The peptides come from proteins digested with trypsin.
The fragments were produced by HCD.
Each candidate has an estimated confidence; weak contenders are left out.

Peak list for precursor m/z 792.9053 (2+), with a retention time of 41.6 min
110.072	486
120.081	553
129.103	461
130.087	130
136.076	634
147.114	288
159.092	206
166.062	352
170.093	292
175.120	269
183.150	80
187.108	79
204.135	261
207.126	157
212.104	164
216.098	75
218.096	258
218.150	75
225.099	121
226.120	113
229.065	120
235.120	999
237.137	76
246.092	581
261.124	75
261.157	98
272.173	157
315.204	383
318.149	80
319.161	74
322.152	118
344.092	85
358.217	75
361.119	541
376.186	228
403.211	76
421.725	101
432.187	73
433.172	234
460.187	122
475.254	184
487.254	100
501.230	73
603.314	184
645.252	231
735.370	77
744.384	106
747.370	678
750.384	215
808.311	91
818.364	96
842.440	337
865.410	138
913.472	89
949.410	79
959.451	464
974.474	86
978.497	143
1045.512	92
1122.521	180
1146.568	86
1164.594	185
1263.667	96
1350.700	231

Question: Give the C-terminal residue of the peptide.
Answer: K (lysine).

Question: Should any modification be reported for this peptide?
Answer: No, nothing to report.

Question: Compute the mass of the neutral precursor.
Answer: Mass (neutral) 1583.796 Da, computed as (m/z − 1.00728) × 2.

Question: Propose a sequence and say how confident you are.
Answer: PHSVSVLDFGAVGDGK (very strong)

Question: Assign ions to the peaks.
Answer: {"immonium H": 110.072, "immonium F": 120.081, "y1-H2O": 129.103, "y1-NH3": 130.087, "y1": 147.114, "y2-NH3": 187.108, "y2": 204.135, "a2": 207.126, "b2": 235.120, "y3": 319.161, "b3": 322.152, "y4": 376.186, "b4-H2O": 403.211, "y5": 475.254, "y7": 603.314, "y15-H2O^2+": 735.370, "y15^2+": 744.384, "y8": 750.384, "y9": 865.410, "y10": 978.497, "y12": 1164.594, "y13": 1263.667, "y14": 1350.700}

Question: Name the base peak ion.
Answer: m/z 235.120 represents b2, namely the first 2 residues (PH), charge 1+.

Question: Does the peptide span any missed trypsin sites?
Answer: Missed sites: 0.